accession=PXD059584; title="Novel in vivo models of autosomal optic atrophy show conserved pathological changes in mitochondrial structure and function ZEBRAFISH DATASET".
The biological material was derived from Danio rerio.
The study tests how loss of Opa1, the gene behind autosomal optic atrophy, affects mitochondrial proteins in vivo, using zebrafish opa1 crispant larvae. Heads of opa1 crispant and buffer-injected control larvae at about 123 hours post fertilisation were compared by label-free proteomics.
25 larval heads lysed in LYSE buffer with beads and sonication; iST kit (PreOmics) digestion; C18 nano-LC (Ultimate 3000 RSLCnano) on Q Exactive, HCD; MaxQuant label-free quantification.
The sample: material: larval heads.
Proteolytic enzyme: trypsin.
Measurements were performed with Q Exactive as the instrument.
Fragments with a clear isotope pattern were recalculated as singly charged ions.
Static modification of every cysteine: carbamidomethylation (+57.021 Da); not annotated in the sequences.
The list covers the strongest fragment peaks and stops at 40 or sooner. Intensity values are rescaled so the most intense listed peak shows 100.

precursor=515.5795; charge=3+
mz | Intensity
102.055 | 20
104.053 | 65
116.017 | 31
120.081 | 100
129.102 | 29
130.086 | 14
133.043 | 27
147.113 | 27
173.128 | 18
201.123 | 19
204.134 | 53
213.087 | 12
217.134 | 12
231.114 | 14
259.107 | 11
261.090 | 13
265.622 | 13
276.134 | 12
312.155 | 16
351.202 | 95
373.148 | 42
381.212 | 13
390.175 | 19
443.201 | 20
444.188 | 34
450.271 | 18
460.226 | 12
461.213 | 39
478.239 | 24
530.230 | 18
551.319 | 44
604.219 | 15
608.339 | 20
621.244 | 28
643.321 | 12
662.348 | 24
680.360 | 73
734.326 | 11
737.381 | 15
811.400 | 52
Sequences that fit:
1. QFNACIMETVFGK | near certain
Modifications: only the fixed ones; Monoisotopic mass: 1543.7163 Da; Error: +0.2 ppm; Matched intensity: 81%; Bonds covered: 11 of 12; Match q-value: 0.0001; Taxon: Danio rerio; Precursor neutral mass: 1543.717 Da; Residues the ladder does not order: Q1-F2
Interpreted peaks:
ion	m/z
imm E	102.055
imm M	104.053
imm F	120.081
y1-H2O	129.102
y1-NH3	130.086
imm C(cam)	133.043
y1	147.113
int. TV-CO	173.128
int. TV	201.123
y2	204.134
b2-NH3	259.107
int. ME	261.090
b2	276.134
y3	351.202
b3-NH3	373.148
b3	390.175
b4-H2O	443.201
b4-NH3	444.188
y4	450.271
b4	461.213
y5	551.319
b5-NH3	604.219
b5	621.244
y6-H2O	662.348
y6	680.360
b6	734.326
y7	811.400